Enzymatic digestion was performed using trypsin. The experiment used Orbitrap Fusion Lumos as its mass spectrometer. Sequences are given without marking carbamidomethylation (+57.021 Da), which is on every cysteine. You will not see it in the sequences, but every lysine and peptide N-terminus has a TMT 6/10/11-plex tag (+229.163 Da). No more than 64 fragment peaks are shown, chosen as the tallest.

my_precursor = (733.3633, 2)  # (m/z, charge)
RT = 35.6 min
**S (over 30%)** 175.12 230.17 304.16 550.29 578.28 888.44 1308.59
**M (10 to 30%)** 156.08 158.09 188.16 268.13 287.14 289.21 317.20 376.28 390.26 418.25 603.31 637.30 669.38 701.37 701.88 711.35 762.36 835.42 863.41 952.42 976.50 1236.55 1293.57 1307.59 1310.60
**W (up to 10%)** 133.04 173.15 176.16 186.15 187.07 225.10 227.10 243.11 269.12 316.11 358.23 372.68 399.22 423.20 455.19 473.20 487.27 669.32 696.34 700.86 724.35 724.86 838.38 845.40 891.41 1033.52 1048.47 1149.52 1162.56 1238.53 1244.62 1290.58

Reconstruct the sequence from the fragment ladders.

The precursor ion at m/z 733.3633 carries charge 2+, so its neutral mass is 1464.712 Da.

y series, read from the C-terminus, beginning at water plus a proton (19.018):
y1 175.12: +156.10 = R
y2 304.16: +129.04 = E
y? 603.31: +299.15 = a mass that would fit L/I + W
y? 888.44: +285.13 = a mass that would fit E + R, or V + W
y? 1048.47: +160.03 = C(+57.02)
y? 1149.52: +101.05 = T
From the last y ion up to MH+: 316.20 = S with the terminal +229.16

b ladder from the N-terminus, baseline proton = 1.007:
b1 317.20: +316.19 = S with the terminal +229.16
b2 418.25: +101.05 = T
b3 578.28: +160.03 = C(+57.02)
b5 762.36: +184.08 = a mass that would fit P + S
b6 863.41: +101.05 = T
b7 976.50: +113.09 = L/I
b8 1033.52: +57.02 = G
b9 1162.56: +129.04 = E
Last b ion to MH+ minus water: 285.15 = a mass that would fit E + R, or V + W

That gives STC{184.08}TLGEER; these steps do not settle the rest. Read L as L or I.

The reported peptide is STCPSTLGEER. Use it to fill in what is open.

PS accounts for the 184.08 gap (calc. 184.085).
Whole peptide: calculated 1464.708 Da, measured 1464.712.

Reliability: 0.99
Fragment assignments: 175.12 y1 | 304.16 y2 | 603.31 y5 | 888.44 y8 | 1048.47 y9 | 1149.52 y10 | 317.20 b1 | 418.25 b2 | 578.28 b3 | 762.36 b5 | 863.41 b6 | 976.50 b7 | 1033.52 b8 | 1162.56 b9 | 158.09 y1-NH3 | 287.14 y2-NH3 | 473.20 y4-NH3 | 845.40 b6-H2O | 289.21 a1 | 390.26 a2 | 550.29 a3 | 835.42 a6 | 724.35 parent-H2O(2+) | 187.07 int GE | 316.11 int GEE | 399.22 int PSTL | 133.04 C(cam) immonium | 230.17 tag ion | 724.86 parent-H2O(2+) M+1